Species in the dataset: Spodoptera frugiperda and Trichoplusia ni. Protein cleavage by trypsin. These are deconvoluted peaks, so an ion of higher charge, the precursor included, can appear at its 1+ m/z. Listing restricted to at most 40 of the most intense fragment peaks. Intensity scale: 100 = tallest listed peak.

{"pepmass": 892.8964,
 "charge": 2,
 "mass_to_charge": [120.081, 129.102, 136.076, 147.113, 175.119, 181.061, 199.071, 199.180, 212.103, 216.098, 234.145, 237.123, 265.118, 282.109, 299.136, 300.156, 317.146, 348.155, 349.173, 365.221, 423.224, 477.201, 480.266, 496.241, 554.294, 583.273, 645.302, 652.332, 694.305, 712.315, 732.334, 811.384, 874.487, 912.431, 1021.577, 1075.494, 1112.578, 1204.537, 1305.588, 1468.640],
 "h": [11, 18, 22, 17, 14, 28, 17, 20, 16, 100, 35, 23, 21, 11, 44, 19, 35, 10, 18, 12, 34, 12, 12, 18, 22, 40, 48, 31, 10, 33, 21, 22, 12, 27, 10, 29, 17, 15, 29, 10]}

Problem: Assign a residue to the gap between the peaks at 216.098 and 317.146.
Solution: The distance between the peaks is 101.048, which fits the residue mass of threonine (T), 101.048.

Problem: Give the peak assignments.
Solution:
| m/z | ion |
|---|---|
| 147.113 | y1 +K |
| 234.145 | y2 +S |
| 349.173 | y3 +D |
| 496.241 | y4 +F |
| 583.273 | y5 +S |
| 712.315 | y6 +E |
| 811.384 | y7 +V |
| 912.431 | y8 +T |
| 1075.494 | y9 +Y |
| 1204.537 | y10 +E |
| 1305.588 | y11 +T |
| 1468.640 | y12 +Y |
| 216.098 | b2 +SQ |
| 317.146 | b3 +T |
| 129.102 | y1-H2O |
| 694.305 | y6-H2O |
| 199.071 | b2-NH3 |
| 299.136 | b3-H2O |
| 237.123 | TY-CO internal |
| 265.118 | TY internal |
| 120.081 | imm F |
| 136.076 | imm Y |

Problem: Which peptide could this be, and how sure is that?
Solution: SQTYTEYTVESFDSK
Confidence: 99%